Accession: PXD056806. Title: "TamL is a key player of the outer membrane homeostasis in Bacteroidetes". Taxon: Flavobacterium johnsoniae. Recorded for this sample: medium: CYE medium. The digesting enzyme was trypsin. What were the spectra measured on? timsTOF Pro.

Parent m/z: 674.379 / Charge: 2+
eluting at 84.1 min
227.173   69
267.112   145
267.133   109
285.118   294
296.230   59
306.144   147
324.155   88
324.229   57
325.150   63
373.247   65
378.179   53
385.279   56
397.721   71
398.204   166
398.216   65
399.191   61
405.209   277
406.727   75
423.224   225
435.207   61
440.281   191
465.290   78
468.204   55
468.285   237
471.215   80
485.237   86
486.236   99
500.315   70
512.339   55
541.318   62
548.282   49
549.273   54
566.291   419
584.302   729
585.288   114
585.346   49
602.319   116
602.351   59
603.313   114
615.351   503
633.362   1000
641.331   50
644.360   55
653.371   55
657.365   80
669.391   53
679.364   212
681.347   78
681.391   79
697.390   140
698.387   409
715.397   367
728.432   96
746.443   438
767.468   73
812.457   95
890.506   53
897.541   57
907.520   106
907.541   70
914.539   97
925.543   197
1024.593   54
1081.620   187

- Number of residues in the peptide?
  The peptide is 13 residues long.

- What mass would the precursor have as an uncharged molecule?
  1346.743 Da = 2 × (m/z − 1.00728).

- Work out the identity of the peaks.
  267.133 is y2 +TF | 324.155 is y3 +G | 423.224 is y4 +V | 633.362 is y6 +PI | 746.443 is y7 +L | 602.319 is b6 | 715.397 is b7 +L | 812.457 is b8 +P | 925.543 is b9 +I | 1024.593 is b10 +V | 1081.620 is b11 +G | 306.144 is y3-H2O | 405.209 is y4-H2O | 615.351 is y6-H2O | 728.432 is y7-H2O | 914.539 is y9-H2O | 285.118 is b3-H2O | 398.204 is b4-H2O | 399.191 is b4-NH3 | 485.237 is b5-H2O | 584.302 is b6-H2O | 585.288 is b6-NH3 | 697.390 is b7-H2O | 907.520 is b9-H2O | 897.541 is a9 | 324.229 is LPI internal

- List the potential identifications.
  NTSLSVLPIVGTF (high, 99%)

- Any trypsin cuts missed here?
  No missed sites.